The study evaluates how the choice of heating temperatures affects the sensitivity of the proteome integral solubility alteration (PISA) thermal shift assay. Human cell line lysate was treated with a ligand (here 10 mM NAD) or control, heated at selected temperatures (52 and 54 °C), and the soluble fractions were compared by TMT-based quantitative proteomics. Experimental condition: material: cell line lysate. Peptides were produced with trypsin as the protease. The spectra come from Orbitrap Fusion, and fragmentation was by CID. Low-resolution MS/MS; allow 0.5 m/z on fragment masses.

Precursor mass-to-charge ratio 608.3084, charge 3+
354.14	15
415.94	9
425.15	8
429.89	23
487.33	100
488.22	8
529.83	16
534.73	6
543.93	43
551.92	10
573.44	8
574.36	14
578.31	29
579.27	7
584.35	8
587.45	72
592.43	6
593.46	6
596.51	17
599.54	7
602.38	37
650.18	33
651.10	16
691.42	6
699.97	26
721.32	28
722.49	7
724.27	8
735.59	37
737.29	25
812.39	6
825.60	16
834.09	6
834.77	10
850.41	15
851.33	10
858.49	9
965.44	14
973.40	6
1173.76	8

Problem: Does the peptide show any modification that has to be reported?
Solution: Yes. Modification(s): a TMT 6/10/11-plex tag on the N-terminus and carbamidomethylation on C1.

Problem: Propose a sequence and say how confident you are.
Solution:
1. (+229.16)-C(+57.02)LAFHDISPQAPTH, 99%

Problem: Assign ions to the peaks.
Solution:
354.14 y3
425.15 y4
429.89 b5++
487.33 b6++
534.73 b7-H2O++
543.93 b7++
551.92 y10++
574.36 b3
578.31 b8-H2O++
587.45 b8++
602.38 prec-H2O+++
650.18 y6
651.10 y6 isotope
699.97 b10++
721.32 b4
722.49 b4 isotope
735.59 b11++
737.29 y7
825.60 b13-H2O++
834.77 b13++
850.41 y8
851.33 y8 isotope
858.49 b5
965.44 y9
973.40 b6